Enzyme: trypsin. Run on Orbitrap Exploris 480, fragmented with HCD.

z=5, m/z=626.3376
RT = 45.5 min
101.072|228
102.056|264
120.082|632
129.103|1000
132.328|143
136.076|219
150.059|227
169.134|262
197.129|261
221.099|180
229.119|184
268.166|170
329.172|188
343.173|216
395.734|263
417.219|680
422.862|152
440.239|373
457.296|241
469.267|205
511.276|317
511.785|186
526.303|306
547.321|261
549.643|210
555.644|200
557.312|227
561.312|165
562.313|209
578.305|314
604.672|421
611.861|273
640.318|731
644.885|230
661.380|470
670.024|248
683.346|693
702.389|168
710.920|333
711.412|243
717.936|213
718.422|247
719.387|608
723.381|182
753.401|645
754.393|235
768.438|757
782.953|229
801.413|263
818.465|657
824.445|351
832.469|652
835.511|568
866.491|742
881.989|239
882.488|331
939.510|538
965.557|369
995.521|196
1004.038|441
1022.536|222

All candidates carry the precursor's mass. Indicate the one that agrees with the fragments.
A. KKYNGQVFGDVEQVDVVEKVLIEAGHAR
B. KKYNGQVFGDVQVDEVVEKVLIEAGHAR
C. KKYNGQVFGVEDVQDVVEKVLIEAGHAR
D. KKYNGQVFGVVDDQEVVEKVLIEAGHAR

Choose C, KKYNGQVFGVEDVQDVVEKVLIEAGHAR. Matched b and y ions: 17 for A, 16 for B, 21 for C and 16 for D.

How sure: 99%
Annotated peaks: 101.07 (immonium Q) | 102.06 (immonium E) | 120.08 (immonium F) | 129.10 (b2^2) | 136.08 (immonium Y) | 229.12 (VE internal) | 440.24 (y4) | 511.28 (y5) | 547.32 (y10^2) | 561.31 (b10^2) | 611.86 (y11^2) | 640.32 (y6) | 661.38 (y12^2) | 683.35 (b12^2) | 710.92 (y13^2) | 719.39 (b6) | 753.40 (y7) | 768.44 (y14^2) | 818.47 (b7) | 832.47 (y15^2) | 866.49 (y8) | 881.99 (y16^2) | 882.49 (y16^2 isotope) | 939.51 (y17^2) | 965.56 (y9) | 995.52 (y18-NH3^2) | 1004.04 (y18^2) | 1022.54 (b9)